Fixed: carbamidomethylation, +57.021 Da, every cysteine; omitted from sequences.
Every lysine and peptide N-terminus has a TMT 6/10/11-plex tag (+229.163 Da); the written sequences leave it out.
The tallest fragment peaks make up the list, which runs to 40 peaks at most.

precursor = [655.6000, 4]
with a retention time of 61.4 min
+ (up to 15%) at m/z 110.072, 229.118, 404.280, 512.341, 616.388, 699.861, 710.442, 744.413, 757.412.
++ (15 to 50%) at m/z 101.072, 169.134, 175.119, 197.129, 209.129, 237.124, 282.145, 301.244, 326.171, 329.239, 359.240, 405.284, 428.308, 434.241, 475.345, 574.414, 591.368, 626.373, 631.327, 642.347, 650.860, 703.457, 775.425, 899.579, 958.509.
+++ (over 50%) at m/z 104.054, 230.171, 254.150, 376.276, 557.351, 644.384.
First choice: VVESMQSTLDAEIRSRNDAIR
Confidence: 0.45
Runners-up: VVESMQSTLDAEIRSRNDALR 0.45
The I/L forms fit the peaks equally well.
Precursor neutral mass: 2618.371 Da
Peak assignments, taking the likeliest candidate: 175.119 = y1, 359.240 = y3, 744.413 = y6, 650.860 = y11++, 434.241 = y11+++, 329.239 = b1, 428.308 = b2, 557.351 = b3, 644.384 = b4, 775.425 = b5, 642.347 = y11-NH3++, 699.861 = y12-NH3++, 626.373 = b4-H2O, 757.412 = b5-H2O, 301.244 = a1, 616.388 = a4, 229.118 = VE internal, 101.072 = Q immonium, 104.054 = M immonium, 230.171 = whole tag

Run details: Taxon: Mus musculus. Conditions of this sample: material: skeletal muscle. The proteins underwent trypsin digestion. MS/MS acquired on Q Exactive HF.